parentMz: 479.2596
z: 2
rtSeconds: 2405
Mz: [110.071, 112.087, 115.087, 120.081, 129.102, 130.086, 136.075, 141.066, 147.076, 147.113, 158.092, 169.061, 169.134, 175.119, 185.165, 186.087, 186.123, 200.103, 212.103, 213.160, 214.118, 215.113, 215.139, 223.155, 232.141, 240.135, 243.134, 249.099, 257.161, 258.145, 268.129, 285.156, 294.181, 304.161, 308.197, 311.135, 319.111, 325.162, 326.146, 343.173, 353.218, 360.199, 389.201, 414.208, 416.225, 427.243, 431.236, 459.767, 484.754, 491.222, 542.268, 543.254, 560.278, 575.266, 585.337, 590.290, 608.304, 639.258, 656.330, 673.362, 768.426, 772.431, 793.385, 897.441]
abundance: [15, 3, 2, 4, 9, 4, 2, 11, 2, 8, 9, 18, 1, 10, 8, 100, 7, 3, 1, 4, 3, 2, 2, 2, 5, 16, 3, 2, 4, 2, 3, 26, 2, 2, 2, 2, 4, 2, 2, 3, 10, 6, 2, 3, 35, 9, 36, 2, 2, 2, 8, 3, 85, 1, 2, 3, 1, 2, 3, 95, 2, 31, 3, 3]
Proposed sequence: ANVLEAQGR (confidence 0.99)
Chemical formula: C39H68N14O14
Mass error: +0.7 ppm
Share of listed intensity explained: 74%
Protein: Aminotransferase (GQ588_08620, A0A857DH78)
Position in protein: 24-32
Species: Dehalobacter restrictus
Observed mass: 956.505 Da
Matched peaks: {"112.087": "Imm-R-NH3", "158.092": "a2", "169.061": "b2-NH3", "175.119": "y1", "185.165": "internal VL-CO", "186.087": "b2", "186.123": "internal NV-CO", "200.103": "internal AQ", "213.160": "internal VL", "214.118": "internal NV", "215.113": "y2-NH3", "215.139": "internal LE-CO", "232.141": "y2", "243.134": "internal LE", "257.161": "a3", "268.129": "b3-NH3", "285.156": "b3", "343.173": "y3-NH3", "360.199": "y3", "414.208": "y4-NH3", "431.236": "y4", "542.268": "y5-H2O", "543.254": "y5-NH3", "560.278": "y5", "656.330": "y6-NH3", "673.362": "y6", "772.431": "y7"}

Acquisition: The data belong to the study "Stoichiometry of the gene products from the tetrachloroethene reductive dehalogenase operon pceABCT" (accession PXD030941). Species sampled: Dehalobacter restrictus. enzyme=trypsin. The spectra come from Orbitrap Exploris 480, and fragmentation was by HCD.